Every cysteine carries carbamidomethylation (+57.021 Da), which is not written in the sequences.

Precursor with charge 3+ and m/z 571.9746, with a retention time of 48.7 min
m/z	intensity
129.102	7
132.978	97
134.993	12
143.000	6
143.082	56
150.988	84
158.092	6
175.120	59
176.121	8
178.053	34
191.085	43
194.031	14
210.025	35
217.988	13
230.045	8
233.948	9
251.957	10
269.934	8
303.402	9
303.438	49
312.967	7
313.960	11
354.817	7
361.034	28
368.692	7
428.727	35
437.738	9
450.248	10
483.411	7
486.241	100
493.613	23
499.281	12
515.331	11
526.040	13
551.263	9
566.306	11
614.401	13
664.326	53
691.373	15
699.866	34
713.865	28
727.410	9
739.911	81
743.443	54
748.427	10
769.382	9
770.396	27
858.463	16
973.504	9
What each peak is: 175.12 [y1 +R], 515.33 [y4 +QVI], 614.40 [y5 +V], 743.44 [y6 +E], 858.46 [y7 +D], 973.50 [y8 +D], 748.43 [y12++], 499.28 [y12+++], 428.73 [b7++], 486.24 [b8++ +D], 664.33 [b11++ +EVQ], 713.87 [b12++ +V], 770.40 [b13++ +I], 158.09 [y1-NH3], 739.91 [y12-NH3++], 191.09 [a2], 566.31 [precursor-NH3+++], 176.12 [y1 isotope]
ID: SMPIRRDDEVQVIR
Confidence: secure, 99%
Not ruled out: -
Mods: none
Formula: C71H124N24O23S
Intensity explained: 47%
Bonds covered: 9 of 13
Protein: KOW domain-containing protein (Dvir\GJ11849, B4LD51)
Organism: Drosophila virilis

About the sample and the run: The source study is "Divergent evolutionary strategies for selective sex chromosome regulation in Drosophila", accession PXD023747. Taxonomy: Drosophila virilis. Protease used: trypsin. How were the spectra acquired? On Q Exactive HF, using HCD.